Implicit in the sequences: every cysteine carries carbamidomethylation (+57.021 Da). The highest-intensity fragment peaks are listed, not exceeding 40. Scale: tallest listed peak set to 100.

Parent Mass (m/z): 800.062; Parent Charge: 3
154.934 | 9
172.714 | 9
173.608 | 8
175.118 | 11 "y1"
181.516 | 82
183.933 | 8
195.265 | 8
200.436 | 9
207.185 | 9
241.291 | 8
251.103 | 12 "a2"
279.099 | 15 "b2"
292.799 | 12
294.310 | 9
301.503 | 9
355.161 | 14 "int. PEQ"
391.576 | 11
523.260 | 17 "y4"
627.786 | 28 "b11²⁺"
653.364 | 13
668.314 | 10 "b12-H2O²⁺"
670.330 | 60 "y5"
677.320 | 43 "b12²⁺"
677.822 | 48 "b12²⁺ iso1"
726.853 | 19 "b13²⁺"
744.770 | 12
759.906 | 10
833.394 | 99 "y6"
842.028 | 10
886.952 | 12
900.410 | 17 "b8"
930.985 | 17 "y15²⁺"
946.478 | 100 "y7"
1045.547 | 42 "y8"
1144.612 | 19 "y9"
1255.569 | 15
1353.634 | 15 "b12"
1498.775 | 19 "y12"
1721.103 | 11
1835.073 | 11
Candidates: {"YDSATYKAPEQVVLYFNAYR": "firm, 99%"}
Modifications: none
Calculated monoisotopic mass: 2397.1641 Da
Backbone bonds with an ion: 10 of 19
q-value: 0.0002
Protein match: Flagellar associated protein (CHLRE_02g081050v5, A0A2K3E0J7)
Protein positions: 262-281
Species: Chlamydomonas reinhardtii

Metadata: The sample is from Chlamydomonas reinhardtii. Recorded for this sample: strain: CC-4422 (dhc1b-3, mt+); genotype: dhc1b-3 temperature-sensitive dynein-2 heavy chain mutant; material: cilia; treatment: 34 °C for 10 hours, in situ DSSO cross-linking; medium: Tris-acetate-phosphate (TAP); extract: DSSO cross-linked peptides, size exclusion chromatography fraction; fraction: SEC C4. Digestion of the proteins employed trypsin. Instrument | Orbitrap Eclipse.